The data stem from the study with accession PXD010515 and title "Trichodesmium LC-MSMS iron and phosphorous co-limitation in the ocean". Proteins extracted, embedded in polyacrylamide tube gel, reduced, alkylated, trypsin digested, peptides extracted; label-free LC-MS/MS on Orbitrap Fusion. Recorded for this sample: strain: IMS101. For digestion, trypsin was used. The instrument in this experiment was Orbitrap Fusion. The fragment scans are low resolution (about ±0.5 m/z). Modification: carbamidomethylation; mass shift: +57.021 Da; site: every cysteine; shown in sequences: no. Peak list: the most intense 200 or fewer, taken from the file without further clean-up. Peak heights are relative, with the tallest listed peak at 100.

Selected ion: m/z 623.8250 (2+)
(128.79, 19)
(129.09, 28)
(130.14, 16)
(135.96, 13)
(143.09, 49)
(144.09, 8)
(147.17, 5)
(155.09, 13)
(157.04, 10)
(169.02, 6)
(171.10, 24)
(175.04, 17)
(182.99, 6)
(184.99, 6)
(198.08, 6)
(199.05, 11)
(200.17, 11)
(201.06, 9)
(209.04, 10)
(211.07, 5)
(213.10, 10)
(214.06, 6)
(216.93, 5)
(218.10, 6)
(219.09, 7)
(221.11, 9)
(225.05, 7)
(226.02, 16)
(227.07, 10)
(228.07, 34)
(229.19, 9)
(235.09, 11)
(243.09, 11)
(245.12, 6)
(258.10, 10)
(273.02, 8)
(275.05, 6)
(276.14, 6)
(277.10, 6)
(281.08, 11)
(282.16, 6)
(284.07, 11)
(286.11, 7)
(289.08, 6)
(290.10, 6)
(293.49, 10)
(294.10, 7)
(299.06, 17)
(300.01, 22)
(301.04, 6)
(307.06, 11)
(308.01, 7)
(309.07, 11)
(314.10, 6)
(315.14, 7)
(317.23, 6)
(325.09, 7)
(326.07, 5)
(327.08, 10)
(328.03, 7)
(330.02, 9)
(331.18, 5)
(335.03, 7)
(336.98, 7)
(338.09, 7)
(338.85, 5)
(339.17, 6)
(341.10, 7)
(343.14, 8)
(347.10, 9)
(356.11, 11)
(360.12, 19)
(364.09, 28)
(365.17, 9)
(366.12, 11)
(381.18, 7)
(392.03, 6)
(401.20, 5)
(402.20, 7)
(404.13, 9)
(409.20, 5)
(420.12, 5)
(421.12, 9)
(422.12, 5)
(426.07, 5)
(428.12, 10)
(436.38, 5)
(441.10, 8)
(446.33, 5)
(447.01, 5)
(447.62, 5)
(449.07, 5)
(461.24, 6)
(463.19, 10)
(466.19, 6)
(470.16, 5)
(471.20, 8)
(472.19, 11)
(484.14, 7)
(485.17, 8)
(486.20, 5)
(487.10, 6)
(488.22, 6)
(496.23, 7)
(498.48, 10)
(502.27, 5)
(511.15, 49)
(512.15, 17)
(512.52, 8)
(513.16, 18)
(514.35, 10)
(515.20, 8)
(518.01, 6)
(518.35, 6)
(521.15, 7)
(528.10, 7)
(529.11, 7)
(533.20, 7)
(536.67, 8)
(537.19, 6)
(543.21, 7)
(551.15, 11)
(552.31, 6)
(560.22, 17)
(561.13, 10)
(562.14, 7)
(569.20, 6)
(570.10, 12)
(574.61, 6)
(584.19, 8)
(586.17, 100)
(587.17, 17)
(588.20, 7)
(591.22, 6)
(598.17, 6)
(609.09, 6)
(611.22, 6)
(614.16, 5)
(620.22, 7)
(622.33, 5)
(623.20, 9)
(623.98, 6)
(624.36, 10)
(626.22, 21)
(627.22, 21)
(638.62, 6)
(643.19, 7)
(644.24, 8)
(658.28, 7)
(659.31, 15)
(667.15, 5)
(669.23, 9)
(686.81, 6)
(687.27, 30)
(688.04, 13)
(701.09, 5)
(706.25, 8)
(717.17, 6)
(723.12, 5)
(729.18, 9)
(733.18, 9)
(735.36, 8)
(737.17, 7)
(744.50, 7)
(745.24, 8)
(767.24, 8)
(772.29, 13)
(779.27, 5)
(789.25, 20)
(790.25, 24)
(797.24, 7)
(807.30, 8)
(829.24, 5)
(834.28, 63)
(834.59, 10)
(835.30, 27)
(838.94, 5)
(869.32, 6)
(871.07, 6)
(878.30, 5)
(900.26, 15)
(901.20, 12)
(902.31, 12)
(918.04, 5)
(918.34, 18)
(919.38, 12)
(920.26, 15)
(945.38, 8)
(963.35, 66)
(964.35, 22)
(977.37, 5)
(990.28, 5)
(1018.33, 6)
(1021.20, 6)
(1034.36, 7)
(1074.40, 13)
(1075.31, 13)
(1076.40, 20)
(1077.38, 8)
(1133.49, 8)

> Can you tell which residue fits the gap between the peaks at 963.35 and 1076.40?
It works out to 113.05, which fits leucine or isoleucine (L/I) (residue mass 113.08).

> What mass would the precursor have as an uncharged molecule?
Multiplying (m/z − 1.00728) by 2 gives a neutral mass of 1245.635 Da.

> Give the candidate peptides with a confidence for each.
{"LGIEFTPENAR": "almost certain"}

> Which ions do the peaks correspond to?
y5+ = 586.17, y8+ = 963.35, y7+ = 834.28, a2+ = 143.09, y2-H2O+ = 228.07, y6+ = 687.27, b2+ = 171.10, y8+ isotope = 964.35, y9+ = 1076.40, y3+ = 360.12, y1+ = 175.04, y5+ isotope = 587.17, b5+ = 560.22, b3+ = 284.07, y1-H2O+ = 157.04, y6-H2O+ = 669.23, y10+ = 1133.49, y3-NH3+ = 343.14, y8-H2O+ = 945.38, y9+ isotope = 1077.38, y5-NH3+ = 569.20, b8-H2O+ = 869.32

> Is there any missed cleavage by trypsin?
There are none.

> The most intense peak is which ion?
m/z 586.17 is labelled y5+, which refers to the last 5 residues (PENAR), charge 1+.